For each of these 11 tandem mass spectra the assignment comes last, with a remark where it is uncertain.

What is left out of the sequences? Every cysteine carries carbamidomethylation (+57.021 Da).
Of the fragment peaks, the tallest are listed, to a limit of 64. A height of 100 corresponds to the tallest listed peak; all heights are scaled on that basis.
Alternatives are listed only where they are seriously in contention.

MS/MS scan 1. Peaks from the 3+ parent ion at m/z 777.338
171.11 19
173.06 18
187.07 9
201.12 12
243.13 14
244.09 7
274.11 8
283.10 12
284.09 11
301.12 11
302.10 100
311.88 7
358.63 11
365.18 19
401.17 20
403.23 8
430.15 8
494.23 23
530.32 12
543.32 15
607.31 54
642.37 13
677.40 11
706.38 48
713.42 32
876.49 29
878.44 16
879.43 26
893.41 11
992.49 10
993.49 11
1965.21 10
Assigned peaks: int VA 171.11; b2 173.06; int GE 187.07; y2-NH3 201.12; int IE 243.13; int N(deam)GA 244.09; b3-H2O 284.09; b3 302.10; y3 365.18; b4 401.17; y4 494.23; y5 607.31; y6 706.38; y7-CH4SO 713.42; y8 876.49
Putative peptide: DGEVYN(deam)GADDDGSGTVAVIEM(ox)AK
Confidence in the match: strong
Formula: C95H148N24O42S
Intensity explained: 68%
From protein: Peptidase family M28 (SAMN05444388_102191, A0A1M5IP66)
Order taken from the database: D1-G2, Y5-T15, V16-A17, M21-K23

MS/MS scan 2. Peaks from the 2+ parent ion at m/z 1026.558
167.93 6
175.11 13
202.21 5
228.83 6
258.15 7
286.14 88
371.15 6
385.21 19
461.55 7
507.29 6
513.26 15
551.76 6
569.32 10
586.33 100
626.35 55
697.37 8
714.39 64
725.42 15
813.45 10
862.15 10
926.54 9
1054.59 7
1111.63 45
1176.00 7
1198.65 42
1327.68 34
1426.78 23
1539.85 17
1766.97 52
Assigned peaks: -
Putative peptide: not identified

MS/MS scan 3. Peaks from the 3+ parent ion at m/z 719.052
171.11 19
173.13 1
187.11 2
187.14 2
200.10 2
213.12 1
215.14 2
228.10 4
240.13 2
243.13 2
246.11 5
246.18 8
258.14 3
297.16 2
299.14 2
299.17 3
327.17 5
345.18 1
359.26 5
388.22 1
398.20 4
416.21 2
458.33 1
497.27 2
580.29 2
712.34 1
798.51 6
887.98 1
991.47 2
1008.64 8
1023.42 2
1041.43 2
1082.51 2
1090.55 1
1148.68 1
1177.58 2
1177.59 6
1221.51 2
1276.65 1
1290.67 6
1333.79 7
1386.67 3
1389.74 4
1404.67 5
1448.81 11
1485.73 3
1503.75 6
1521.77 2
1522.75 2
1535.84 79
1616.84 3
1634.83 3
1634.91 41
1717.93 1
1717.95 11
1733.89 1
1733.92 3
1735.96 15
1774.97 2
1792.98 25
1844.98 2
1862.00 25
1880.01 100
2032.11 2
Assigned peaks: -
Putative peptide: not identified

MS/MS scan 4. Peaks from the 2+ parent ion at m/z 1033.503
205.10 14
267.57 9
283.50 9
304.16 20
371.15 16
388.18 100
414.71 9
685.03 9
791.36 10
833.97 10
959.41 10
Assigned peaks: b2 205.10; b3 304.16; y4-NH3 371.15; y4 388.18
Putative peptide: GFVIVGFPANNFASQEPGTN
Confidence in the match: weak

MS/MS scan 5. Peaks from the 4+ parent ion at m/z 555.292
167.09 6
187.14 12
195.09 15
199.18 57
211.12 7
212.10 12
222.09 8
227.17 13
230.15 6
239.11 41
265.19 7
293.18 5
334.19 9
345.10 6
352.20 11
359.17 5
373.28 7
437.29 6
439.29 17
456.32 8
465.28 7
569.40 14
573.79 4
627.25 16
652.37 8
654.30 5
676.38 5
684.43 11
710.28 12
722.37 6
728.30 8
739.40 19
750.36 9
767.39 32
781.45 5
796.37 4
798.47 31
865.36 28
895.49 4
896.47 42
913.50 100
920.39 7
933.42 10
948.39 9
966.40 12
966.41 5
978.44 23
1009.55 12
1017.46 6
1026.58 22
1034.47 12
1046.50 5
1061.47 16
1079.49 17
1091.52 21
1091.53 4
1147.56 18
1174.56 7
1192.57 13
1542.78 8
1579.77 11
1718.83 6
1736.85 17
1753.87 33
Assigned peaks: -
Putative peptide: unknown

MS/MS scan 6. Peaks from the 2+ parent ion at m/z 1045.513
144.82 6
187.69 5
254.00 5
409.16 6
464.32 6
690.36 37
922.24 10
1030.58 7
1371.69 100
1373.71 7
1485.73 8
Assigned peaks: y6 690.36; y9 1030.58; y12 1371.69; y13 1485.73
Putative peptide: ATGDFLNPDEVLQPEFAAR
Confidence in the match: weak

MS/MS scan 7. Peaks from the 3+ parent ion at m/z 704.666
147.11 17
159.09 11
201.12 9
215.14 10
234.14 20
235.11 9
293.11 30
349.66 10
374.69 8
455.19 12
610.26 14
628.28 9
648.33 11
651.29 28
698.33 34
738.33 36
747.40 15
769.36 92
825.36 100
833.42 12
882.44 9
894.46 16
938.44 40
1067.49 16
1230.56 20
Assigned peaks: y1 147.11; Imm-W 159.09; int LS 201.12; y2 234.14; int YE 293.11; b5-NH3 610.26; y6 651.29; b6 698.33; y7 738.33; b7 769.36; y8 825.36; b8 882.44; y9 938.44; y10 1067.49; y11 1230.56
Putative peptide: (ac)-QWAQAAAIYELSSSNSESK
Confidence in the match: moderate

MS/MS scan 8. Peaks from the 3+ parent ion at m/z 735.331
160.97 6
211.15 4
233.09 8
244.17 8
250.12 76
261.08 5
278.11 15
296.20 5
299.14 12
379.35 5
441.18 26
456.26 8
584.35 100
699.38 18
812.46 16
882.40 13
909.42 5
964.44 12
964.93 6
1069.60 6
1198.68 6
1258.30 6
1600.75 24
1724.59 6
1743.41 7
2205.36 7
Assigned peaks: y2 244.17; a2 250.12; b2-NH3 261.08; b2 278.11; b3 441.18; y5 584.35; y6 699.38; y7 812.46; y16++ 882.40; y10 1069.60; y15 1600.75
Putative peptide: NYYYGDDDEGSIIDPSRPK
Confidence in the match: strong
Formula: C96H138N24O36
Intensity explained: 75%
From protein: Protein involved in gliding motility SprD (SAMN05444388_108159, A0A1M5RII7)
Order taken from the database: N1-Y2, G5-E9, G10-I12, P15-R17, P18-K19

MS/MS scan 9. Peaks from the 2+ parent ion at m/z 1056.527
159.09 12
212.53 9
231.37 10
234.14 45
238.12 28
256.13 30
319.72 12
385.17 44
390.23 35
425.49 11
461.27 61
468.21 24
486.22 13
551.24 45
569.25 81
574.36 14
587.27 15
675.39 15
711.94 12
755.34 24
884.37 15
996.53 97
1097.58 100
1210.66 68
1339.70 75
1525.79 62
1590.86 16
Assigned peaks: Imm-W 159.09; y2 234.14; b2-H2O 238.12; b2 256.13; b3 385.17; y4 390.23; y5 461.27; b4-H2O 468.21; b4 486.22; b5-H2O 569.25; y6 574.36; b5 587.27; y7 675.39; b6-H2O 755.34; b7-H2O 884.37; y10 996.53; y11 1097.58; y12 1210.66; y13 1339.70; y14 1525.79
Putative peptide: (ac)-VNETTWELTGTYTIAGVSK
Confidence in the match: strong
Formula: C94H146N22O33
Intensity explained: 88%
From protein: YceI-like domain-containing protein (SAMN05444388_101123, A0A1M5FVS6)
Order taken from the database: V1-N2, G10-Y12, G16-V17, S18-K19

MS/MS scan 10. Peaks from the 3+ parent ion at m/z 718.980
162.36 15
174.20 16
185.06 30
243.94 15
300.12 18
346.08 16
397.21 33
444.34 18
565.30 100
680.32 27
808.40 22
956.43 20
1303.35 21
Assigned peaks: b3 346.08; y3 397.21; y5 565.30; y6 680.32; y7 808.40
Putative peptide: DDDEFLSETFFQDPASYK via the M+1 peak
Confidence in the match: strong
Formula: C97H132N20O36
Intensity explained: 56%
From protein: Starch-binding associating with outer membrane (SAMN05444388_101539, A0A1M5GS20)
Order taken from the database: E4-F11, P14-A15, S16-K18

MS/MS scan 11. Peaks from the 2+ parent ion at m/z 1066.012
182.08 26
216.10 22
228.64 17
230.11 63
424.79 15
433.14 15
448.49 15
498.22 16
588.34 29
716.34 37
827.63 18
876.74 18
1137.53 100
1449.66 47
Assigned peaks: y1 182.08; int QS 216.10; int TQ 230.11; y4 498.22; b5 588.34; b10 1137.53; b13 1449.66
Putative peptide: YPTLLFCQGGPQSALTQSY
Confidence in the match: strong
Formula: C96H143N23O30S
Intensity explained: 69%
From protein: Dipeptidyl aminopeptidase/acylaminoacyl peptidase (SAMN05444388_111135, A0A1M5THK4)
Order taken from the database: Y1-L5, F6-G10, P11-S13, A14-L15, T16-S18

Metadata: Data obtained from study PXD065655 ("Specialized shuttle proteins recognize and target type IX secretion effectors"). Species of origin: Flavobacterium johnsoniae. Peptides were produced with trypsin as the protease. Instrument | Q Exactive Plus. Charge deconvolution was applied to those fragments whose charge was readable.